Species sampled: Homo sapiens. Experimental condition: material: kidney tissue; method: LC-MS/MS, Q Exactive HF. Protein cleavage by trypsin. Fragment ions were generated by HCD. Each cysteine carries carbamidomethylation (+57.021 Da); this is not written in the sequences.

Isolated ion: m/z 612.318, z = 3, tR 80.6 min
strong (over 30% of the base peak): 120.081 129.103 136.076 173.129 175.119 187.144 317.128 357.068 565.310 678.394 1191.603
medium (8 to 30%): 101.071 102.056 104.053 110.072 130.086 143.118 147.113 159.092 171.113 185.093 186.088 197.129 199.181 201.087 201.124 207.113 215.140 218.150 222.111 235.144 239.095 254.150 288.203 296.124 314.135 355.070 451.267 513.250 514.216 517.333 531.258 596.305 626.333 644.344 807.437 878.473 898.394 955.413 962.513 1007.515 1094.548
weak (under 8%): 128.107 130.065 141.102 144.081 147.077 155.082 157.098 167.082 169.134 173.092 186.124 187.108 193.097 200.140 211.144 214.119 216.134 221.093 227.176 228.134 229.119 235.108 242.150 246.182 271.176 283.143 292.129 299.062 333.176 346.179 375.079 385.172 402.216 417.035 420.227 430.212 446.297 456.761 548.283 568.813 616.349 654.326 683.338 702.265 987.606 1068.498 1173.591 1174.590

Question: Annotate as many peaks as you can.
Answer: {"175.12": "y1", "288.20": "y2", "451.27": "y3", "565.31": "y4", "678.39": "y5", "807.44": "y6", "878.47": "y7", "1007.52": "y8", "1094.55": "y9", "1191.60": "y10", "596.31": "y10++", "215.14": "b2", "346.18": "b3", "531.26": "b5", "644.34": "b6", "271.18": "y2-NH3", "548.28": "y4-NH3", "1173.59": "y10-H2O", "197.13": "b2-H2O", "513.25": "b5-H2O", "626.33": "b6-H2O", "187.14": "a2", "616.35": "a6", "296.12": "PSE-H2O internal", "314.14": "PSE internal", "317.13": "MGQ internal", "385.17": "PSEA internal", "430.21": "LMGQ internal", "514.22": "PSEAE internal", "101.07": "immonium Q", "102.06": "immonium E", "104.05": "immonium M", "136.08": "immonium Y", "1174.59": "y10-H2O isotope"}

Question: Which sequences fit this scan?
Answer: {"TLMGQIPSEAELNYLR": 0.99}